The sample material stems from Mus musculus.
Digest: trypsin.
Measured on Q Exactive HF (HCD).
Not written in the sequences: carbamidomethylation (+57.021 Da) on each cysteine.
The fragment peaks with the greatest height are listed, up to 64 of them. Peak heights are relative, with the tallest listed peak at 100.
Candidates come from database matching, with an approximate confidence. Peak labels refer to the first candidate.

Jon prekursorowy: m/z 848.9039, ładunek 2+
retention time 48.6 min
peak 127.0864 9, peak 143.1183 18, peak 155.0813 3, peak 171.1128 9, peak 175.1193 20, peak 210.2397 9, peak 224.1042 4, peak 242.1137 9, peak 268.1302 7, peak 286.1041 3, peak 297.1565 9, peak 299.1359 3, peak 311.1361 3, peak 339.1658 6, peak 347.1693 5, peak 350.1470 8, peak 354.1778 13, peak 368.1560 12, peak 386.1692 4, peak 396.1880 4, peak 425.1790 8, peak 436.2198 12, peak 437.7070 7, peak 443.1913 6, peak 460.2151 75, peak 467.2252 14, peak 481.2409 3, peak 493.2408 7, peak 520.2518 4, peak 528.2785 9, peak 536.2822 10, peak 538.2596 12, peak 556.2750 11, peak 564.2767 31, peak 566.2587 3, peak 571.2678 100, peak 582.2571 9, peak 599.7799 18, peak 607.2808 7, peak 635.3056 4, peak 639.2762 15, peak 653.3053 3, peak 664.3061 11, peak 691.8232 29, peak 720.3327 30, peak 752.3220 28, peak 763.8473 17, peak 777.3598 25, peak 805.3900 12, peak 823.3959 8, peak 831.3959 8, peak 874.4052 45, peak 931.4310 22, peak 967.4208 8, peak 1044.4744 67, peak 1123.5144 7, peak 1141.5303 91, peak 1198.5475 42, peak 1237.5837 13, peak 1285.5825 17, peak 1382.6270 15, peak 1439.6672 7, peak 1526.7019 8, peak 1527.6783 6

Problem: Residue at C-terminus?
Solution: Arginine, i.e. R.

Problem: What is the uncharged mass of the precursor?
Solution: Taking the proton mass 1.00728 off the m/z and then multiplying by 2 gives 1695.793 Da.

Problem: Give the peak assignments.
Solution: 175.1193 y_1 +R | 347.1693 y_3 +GD | 460.2151 y_4 +P(+15.99) | 607.2808 y_5 +F | 664.3061 y_6 +G | 777.3598 y_7 +P(+15.99) | 874.4052 y_8 +P | 931.4310 y_9 +G | 1044.4744 y_10 +P(+15.99) | 1141.5303 y_11 +P | 571.2678 y_11^2+ | 1198.5475 y_12 +G | 599.7799 y_12^2+ | 1285.5825 y_13 +S | 1382.6270 y_14 +P | 691.8232 y_14^2+ | 1439.6672 y_15 +G | 720.3327 y_15^2+ | 1526.7019 y_16 +S | 763.8473 y_16^2+ | 171.1128 b_2 +GI | 556.2750 b_7 | 823.3959 b_10 +PP(+15.99)G | 1237.5837 b_14 | 443.1913 y_4-NH3 | 1123.5144 y_11-H2O | 297.1565 b_4-H2O | 481.2409 b_6-H2O | 538.2596 b_7-H2O | 805.3900 b_10-H2O | 143.1183 a_2 | 528.2785 a_7 | 127.0864 int GP-CO | 155.0813 int GP | 224.1042 int SGP-H2O | 242.1137 int SGP | 268.1302 int GPP(+15.99) | 286.1041 int P(+15.99)GD | 299.1359 int GPSG | 339.1658 int PSGP

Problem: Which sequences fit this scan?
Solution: GISGPSGPP(+15.99)GPP(+15.99)GFP(+15.99)GDR
Assignment confidence: 0.90